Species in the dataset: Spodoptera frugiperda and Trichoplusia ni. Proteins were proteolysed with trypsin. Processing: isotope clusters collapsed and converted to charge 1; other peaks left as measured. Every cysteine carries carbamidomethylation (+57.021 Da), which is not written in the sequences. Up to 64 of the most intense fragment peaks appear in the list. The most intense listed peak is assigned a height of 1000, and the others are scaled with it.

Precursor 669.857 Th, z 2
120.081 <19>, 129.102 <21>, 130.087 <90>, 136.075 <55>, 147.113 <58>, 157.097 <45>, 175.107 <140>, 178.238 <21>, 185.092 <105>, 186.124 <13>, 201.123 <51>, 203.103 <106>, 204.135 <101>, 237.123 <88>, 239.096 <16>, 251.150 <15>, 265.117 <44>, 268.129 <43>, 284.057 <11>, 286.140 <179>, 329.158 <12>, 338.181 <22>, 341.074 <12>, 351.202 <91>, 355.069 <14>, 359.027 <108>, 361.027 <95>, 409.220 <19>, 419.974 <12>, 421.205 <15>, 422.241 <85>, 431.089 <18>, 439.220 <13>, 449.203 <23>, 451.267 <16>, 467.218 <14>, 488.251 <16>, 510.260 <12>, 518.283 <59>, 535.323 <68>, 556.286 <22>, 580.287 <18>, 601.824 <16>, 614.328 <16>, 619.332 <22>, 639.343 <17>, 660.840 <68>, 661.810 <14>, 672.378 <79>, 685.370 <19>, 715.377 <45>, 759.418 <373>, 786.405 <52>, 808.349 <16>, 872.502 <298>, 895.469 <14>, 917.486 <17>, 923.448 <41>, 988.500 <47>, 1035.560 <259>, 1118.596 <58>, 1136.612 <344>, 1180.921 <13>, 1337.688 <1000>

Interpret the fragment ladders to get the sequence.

Precursor m/z = 669.857, charge = 2+, neutral mass = 1337.699 Da.

y ladder, read from the C-terminal end, beginning with water plus a proton (19.018):
y1 147.113: +128.095 = K
y2 204.135: +57.022 = G
y3 351.202: +147.067 = F
y4 422.241: +71.039 = A
y5 535.323: +113.082 = L/I
y6 672.378: +137.055 = H
y7 759.418: +87.040 = S
y8 872.502: +113.084 = L/I
y9 1035.560: +163.058 = Y
y10 1136.612: +101.052 = T
The whole peptide (MH+) lies 202.09 above the last y ion, matching a gap (could be A + M, or T + T, in either order)

b ions, from the N-terminus, starting at a proton (1.007):
b2 203.103: +202.096 = a gap (could be A + M, or T + T, in either order)
b4 467.218: +264.115 = a gap (could be T + Y, in either order)
b5 580.287: +113.069 = L/I
b(n) 988.500: +408.213 = an unread stretch
Subtract the last b ion from the whole peptide (MH+, less water): 332.20 = an unread stretch

Together the steps give [202.096 Da]TYLSHLAFGK, with each open stretch written as its mass. Read L as L or I.

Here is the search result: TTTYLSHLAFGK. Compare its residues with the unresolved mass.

TT accounts for the 202.096 gap (calc. 202.095).
The whole peptide comes to 1337.698 Da, against 1337.699 measured.

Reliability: 99%
Annotated peaks: y7 = 759.418, y10 = 1136.612, y8 = 872.502, y9 = 1035.560, b3-H2O = 286.140, a2 = 175.107, b2 = 203.103, b2-H2O = 185.092, y2 = 204.135, y3 = 351.202, y1-NH3 = 130.087, int(TY-CO) = 237.123, y4 = 422.241, y6 = 672.378, y5 = 535.323, prec-H2O²⁺ = 660.840, y9²⁺ = 518.283, y1 = 147.113, y10-H2O = 1118.596, Imm-Y = 136.075, int(LS) = 201.123, b9 = 988.500, int(TY) = 265.117, b4-H2O = 449.203, int(LSH) = 338.181, y11²⁺ = 619.332, y1-H2O = 129.102, Imm-F = 120.081, int(SHLA) = 409.220, b5 = 580.287, b8 = 917.486, int(LSHL) = 451.267, int(HL) = 251.150, b4 = 467.218, a4 = 439.220, y2-H2O = 186.124